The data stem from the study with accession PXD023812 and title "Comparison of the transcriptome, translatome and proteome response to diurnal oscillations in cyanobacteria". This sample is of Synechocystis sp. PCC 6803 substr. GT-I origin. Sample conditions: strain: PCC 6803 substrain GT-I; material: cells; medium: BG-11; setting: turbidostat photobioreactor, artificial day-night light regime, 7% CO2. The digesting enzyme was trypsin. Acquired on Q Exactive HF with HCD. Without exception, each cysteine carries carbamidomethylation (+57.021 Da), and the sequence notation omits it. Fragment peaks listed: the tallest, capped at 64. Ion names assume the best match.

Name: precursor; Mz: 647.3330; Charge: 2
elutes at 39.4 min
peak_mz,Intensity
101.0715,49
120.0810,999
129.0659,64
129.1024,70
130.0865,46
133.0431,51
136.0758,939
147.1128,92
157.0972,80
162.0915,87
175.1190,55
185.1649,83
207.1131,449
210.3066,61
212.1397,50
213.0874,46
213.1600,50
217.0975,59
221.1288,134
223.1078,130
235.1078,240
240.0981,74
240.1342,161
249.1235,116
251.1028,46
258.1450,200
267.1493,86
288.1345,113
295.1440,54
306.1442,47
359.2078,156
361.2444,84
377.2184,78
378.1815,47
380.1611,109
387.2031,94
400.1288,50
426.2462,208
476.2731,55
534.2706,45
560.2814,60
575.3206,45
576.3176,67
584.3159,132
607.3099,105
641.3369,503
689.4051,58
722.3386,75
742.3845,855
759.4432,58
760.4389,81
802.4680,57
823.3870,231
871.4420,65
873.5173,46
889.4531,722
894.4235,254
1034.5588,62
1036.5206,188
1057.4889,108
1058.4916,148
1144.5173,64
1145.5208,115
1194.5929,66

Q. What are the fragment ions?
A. immonium F (120.08), y(8) (742.38), y(9) (889.45), y(7) (641.34), y(4) (426.25), b(3) (258.15), y(10) (1036.52), b(3)-H2O (240.13), TF-CO internal (221.13), y(6) (584.32), TF internal (249.12), GTF-H2O internal (288.13), b(4)-H2O (387.20), FF-CO internal (267.15), b(2) (157.10), a(2) (129.10), y(12) (1194.59), y(9)-H2O (871.44), y(11)-H2O++ (560.28), y(1) (175.12), FF internal (295.14), GTF internal (306.14), b(5)-H2O (534.27)

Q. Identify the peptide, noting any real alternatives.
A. VGTFFTGGTPGPR (confidence 0.99)
Probably co-isolated: FSYATDMDTIK, 2+, precursor 646.30. Ions: y(1) (147.11), b(2) (235.11), y(3) (361.24), y(4) (476.27), y(5) (607.31), y(6) (722.34), y(7) (823.39), y(8) (894.42), y(9) (1057.49), y(10) (1144.52)